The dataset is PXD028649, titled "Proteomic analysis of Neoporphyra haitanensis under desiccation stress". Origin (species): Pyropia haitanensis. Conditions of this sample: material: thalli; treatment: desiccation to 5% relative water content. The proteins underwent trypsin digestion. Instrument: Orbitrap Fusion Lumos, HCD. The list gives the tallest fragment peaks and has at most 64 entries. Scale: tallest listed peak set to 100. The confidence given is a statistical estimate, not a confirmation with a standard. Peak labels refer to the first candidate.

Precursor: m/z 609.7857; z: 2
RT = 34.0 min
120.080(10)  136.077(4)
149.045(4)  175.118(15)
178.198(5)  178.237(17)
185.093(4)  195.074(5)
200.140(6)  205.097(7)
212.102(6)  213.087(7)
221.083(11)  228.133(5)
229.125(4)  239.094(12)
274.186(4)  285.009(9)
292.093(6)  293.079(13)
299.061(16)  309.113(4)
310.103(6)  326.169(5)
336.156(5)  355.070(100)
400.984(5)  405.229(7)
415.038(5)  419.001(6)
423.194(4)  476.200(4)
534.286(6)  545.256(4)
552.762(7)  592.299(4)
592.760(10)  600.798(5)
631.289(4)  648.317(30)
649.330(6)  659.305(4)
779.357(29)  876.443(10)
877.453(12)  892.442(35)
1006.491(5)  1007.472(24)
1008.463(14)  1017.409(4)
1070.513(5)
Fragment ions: 892.442 = y_7, 648.317 = y_5, 779.357 = y_6, 1007.472 = y_8, 175.118 = y_1, 405.229 = y_3, 552.762 = y_9(2+), 212.102 = b_2, 310.103 = b_3-NH3, 195.074 = b_2-NH3, 631.289 = y_5-NH3, 423.194 = b_4-NH3, 274.186 = y_2
Possible peptides:
1) NPDLMNEMVR (0.99)
Modified residues: none | Theoretical neutral mass: 1217.5533 Da | Intensity explained: 32% | Backbone bonds with an ion: 8 of 9